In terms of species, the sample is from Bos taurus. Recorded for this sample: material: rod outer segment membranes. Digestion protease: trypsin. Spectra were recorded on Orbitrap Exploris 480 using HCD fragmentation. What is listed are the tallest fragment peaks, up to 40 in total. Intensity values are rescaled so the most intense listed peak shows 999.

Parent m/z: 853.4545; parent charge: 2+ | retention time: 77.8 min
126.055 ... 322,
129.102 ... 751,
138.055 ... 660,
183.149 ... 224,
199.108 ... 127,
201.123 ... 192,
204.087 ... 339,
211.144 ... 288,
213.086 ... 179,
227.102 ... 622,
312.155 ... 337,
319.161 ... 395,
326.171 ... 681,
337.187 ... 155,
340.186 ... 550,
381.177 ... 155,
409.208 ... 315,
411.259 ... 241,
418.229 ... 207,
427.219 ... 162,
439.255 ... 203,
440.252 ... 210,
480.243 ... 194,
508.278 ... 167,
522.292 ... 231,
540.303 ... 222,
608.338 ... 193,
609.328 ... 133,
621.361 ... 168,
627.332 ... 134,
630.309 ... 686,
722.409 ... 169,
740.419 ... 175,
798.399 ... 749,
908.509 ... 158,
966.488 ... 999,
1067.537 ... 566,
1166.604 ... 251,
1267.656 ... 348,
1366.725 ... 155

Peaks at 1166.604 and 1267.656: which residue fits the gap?
Observed difference: 101.052. Matching residue: threonine (T). Residue mass: 101.048.

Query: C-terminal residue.
Aspartate, i.e. D.

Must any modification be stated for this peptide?
Modifications to report: none.

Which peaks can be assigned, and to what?
183.149 a2
199.108 TP internal
201.123 VT internal
211.144 b2
213.086 PD internal
227.102 PE internal
312.155 PDV internal
319.161 y3
326.171 PEV internal
337.187 PAPA internal
340.186 b3
381.177 PAPD internal
411.259 a4
418.229 y4
427.219 PEVT internal
439.255 b4
440.252 PDVK internal
480.243 PAPDV internal
522.292 b5-H2O
540.303 b5
608.338 PAPDVK internal
621.361 b6-H2O
627.332 PEVTVT internal
630.309 y6
722.409 b7-H2O
740.419 b7
798.399 y8
908.509 b9
966.488 y10
1067.537 y11
1166.604 y12
1267.656 y13
1366.725 y14

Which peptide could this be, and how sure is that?
LPEVTVTPAPAPDVKGD (very high)

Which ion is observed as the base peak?
The signal at m/z 966.488 is annotated y10: the last 10 residues (PAPAPDVKGD), charge 1+.